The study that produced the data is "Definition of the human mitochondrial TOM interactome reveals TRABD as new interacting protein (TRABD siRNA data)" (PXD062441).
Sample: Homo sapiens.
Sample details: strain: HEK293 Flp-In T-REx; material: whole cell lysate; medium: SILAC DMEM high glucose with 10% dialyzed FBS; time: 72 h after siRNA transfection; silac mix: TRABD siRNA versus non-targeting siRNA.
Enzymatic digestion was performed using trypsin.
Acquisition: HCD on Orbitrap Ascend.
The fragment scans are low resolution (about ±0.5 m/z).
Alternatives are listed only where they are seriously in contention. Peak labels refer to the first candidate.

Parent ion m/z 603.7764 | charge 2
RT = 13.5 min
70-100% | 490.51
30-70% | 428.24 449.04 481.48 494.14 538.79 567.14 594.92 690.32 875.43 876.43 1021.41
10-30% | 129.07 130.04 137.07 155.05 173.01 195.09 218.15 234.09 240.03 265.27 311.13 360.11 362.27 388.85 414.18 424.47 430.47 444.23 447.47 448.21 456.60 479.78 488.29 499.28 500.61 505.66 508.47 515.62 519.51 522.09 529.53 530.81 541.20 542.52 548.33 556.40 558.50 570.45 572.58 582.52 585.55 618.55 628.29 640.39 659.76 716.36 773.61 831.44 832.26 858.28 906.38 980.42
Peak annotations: 218.15 -> y2, 690.32 -> y6, 906.38 -> y8, 1021.41 -> y9, 876.43 -> b7, 129.07 -> y1-H2O, 130.04 -> y1-NH3, 499.28 -> b4-H2O, 858.28 -> b7-H2O, 594.92 -> p-H2O++
Sequence: [Carbamidomethyl]-KDDTDDEIAK
Assignment confidence: 0.65
Other contenders: K[Carbamidomethyl]DDTDDEIAK 0.20
Same sequence; the site is what is uncertain.
From protein: Calnexin (CANX, P27824) | Residues: 90-99 | Organism: Homo sapiens | Measured neutral mass: 1205.538 Da